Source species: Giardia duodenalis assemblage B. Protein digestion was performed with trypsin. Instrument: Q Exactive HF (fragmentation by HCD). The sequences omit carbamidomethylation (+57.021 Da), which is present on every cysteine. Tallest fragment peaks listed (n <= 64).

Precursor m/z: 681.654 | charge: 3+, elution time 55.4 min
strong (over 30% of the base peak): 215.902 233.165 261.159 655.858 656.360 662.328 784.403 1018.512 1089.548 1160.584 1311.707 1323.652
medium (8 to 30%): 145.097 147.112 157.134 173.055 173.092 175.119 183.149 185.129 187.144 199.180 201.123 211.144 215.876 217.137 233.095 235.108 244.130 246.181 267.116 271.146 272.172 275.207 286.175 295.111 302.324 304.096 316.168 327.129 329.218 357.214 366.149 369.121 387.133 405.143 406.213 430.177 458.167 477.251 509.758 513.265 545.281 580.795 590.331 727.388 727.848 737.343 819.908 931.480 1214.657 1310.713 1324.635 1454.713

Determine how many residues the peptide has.
19 residues long.

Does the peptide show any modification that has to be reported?
The answer is no.

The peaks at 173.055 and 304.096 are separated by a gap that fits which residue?
Gap: 131.041 | Match: methionine (M) | Residue mass: 131.040

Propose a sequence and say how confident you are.
DGMTALMYAASFGHLACVK [confident]

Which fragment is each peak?
147.112 (y1 +K) | 246.181 (y2 +V) | 406.213 (y3 +C) | 477.251 (y4 +A) | 590.331 (y5 +L) | 727.388 (y6 +H) | 784.403 (y7 +G) | 931.480 (y8 +F) | 1018.512 (y9 +S) | 509.758 (y9^2) | 1089.548 (y10 +A) | 545.281 (y10^2) | 1160.584 (y11 +A) | 580.795 (y11^2) | 1323.652 (y12 +Y) | 662.328 (y12^2) | 727.848 (y13^2 +M) | 819.908 (y15^2 +AL) | 173.055 (b2 +DG) | 304.096 (b3 +M) | 405.143 (b4 +T) | 387.133 (b4-H2O) | 458.167 (b5-H2O) | 145.097 (internal TA-CO) | 157.134 (internal AL-CO) | 173.092 (internal TA) | 185.129 (internal AL) | 233.095 (internal MT) | 235.108 (internal YA) | 267.116 (internal MY-CO) | 286.175 (internal TAL) | 295.111 (internal MY) | 316.168 (internal ALM) | 366.149 (internal MYA)

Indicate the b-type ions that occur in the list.
b2, b3 and b4.

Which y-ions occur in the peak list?
y1, y2, y3, y4, y5, y6, y7, y8, y9, y10, y11, y12, y13 and y15.

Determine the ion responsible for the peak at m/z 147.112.
The peak at m/z 147.112 is y1: the last residue (K), charge 1+.